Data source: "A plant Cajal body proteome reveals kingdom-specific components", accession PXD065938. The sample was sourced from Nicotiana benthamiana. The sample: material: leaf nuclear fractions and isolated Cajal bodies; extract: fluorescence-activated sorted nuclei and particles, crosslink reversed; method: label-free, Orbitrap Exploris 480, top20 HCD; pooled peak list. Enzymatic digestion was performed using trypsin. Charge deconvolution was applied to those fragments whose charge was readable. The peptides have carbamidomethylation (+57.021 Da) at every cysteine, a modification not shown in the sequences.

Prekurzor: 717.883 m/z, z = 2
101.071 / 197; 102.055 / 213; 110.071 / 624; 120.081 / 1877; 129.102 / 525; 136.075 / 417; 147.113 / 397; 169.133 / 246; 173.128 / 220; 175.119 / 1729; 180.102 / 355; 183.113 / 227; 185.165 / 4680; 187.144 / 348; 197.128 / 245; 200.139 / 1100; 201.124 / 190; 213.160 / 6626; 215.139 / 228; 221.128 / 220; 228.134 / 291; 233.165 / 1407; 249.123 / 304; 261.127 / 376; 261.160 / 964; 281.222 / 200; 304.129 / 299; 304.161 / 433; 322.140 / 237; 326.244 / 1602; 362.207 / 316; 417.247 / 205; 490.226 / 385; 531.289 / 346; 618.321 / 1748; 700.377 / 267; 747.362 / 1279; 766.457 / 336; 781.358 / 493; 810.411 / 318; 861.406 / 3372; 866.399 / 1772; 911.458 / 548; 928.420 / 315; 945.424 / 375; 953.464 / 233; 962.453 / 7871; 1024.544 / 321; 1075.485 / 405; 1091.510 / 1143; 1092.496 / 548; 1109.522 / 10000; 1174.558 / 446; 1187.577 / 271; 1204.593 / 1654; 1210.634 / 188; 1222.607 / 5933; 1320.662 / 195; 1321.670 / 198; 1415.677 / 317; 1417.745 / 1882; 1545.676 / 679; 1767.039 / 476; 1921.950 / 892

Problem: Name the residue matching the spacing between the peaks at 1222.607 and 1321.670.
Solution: Observed difference: 99.063. Matching residue: valine (V). Residue mass: 99.068.

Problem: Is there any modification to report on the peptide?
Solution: None.

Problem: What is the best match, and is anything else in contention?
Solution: LVIFTNESNIER, probability 99%

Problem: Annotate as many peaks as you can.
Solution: 102.055 -> immonium E | 120.081 -> immonium F | 175.119 -> y1 | 185.165 -> a2 | 200.139 -> int(NI-CO) | 213.160 -> b2 | 221.128 -> int(FT-CO) | 228.134 -> int(NI) | 233.165 -> int(IF-CO) | 249.123 -> int(FT) | 261.160 -> int(IF) | 304.161 -> y2 | 326.244 -> b3 | 362.207 -> int(IFT) | 417.247 -> y3 | 531.289 -> y4 | 618.321 -> y5 | 747.362 -> y6 | 861.406 -> y7 | 945.424 -> y8-NH3 | 962.453 -> y8 | 1091.510 -> y9-H2O | 1092.496 -> y9-NH3 | 1109.522 -> y9 | 1204.593 -> y10-H2O | 1222.607 -> y10 | 1321.670 -> y11

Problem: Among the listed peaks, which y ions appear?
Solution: y1, y2, y3, y4, y5, y6, y7, y8, y9, y10 and y11.